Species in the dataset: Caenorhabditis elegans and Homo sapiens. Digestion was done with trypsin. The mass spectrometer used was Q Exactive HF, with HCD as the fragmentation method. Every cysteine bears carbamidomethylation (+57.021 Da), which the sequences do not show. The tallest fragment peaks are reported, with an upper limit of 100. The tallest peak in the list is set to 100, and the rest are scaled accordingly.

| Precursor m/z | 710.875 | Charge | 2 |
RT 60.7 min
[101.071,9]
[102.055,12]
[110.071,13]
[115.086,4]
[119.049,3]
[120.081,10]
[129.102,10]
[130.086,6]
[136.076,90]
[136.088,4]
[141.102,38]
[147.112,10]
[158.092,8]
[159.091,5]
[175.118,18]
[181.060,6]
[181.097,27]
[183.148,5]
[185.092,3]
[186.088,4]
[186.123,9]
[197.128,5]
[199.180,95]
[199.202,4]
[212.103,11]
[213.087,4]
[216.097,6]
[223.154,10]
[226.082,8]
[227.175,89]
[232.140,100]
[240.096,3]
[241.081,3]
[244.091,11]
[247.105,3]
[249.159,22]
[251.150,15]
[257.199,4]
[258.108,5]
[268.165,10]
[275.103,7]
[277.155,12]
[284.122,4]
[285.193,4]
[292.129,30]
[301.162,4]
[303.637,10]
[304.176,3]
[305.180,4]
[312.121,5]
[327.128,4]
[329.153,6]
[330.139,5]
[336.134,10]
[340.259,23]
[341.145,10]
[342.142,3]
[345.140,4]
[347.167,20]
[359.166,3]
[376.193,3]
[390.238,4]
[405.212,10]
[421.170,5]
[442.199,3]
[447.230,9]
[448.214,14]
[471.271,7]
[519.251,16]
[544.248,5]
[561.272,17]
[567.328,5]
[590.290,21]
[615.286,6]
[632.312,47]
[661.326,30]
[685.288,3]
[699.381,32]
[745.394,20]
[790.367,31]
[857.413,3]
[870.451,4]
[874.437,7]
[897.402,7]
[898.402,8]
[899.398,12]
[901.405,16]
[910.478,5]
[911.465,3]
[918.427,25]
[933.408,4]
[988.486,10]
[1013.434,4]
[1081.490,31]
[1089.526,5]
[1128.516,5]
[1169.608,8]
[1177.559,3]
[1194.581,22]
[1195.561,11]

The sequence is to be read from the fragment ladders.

The precursor at m/z 710.875 with charge 2+ has a neutral mass of 1419.735 Da.

y ladder from the C-terminus, baseline water + proton = 19.018:
y1 175.118: +156.100 = R
y2 232.140: +57.022 = G
y3 347.167: +115.027 = possibly D
y4 448.214: +101.047 = T
y5 519.251: +71.037 = A
y6 590.290: +71.039 = A
y7 661.326: +71.036 = A
y8 790.367: +129.041 = E
y9 918.427: +128.060 = Q
y10 1081.490: +163.063 = Y
y11 1194.581: +113.091 = L/I
Beyond the last y ion, up to the whole peptide (MH+): 226.16 = possibly L/I + L/I

Starting from a proton (1.007), the b series reads from the N-terminus:
b2 227.175: +226.168 = possibly L/I + L/I
b3 340.259: +113.084 = L/I

These singly charged ions give only part of the sequence: <gap 226.168>LYQEAAAT<gap 115.027>GR. Leu and Ile weigh the same, so both are written L.

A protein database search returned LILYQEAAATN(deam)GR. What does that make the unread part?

226.168 Da is LI, whose residues add up to 226.168.
115.027 Da is N(deam), whose residues add up to 115.027.
Total: 1419.736 Da calculated, 1419.735 Da from the precursor.

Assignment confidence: confident, 99%
Annotation: y1 175.118, y2 232.140, y3 347.167, y4 448.214, y5 519.251, y6 590.290, y7 661.326, y8 790.367, y9 918.427, y10 1081.490, y11 1194.581, b2 227.175, b3 340.259, y1-17 158.092, y3-17 330.139, y9-17 901.405, a2 199.180, internal QE-18 240.096, internal LY-28 249.159, internal QE 258.108, internal LY 277.155, internal YQ 292.129, internal ATN(deam)G 345.140, internal ILY 390.238, internal LYQ 405.212, internal YQE 421.170, immonium Q 101.071, immonium E 102.055, immonium Y 136.076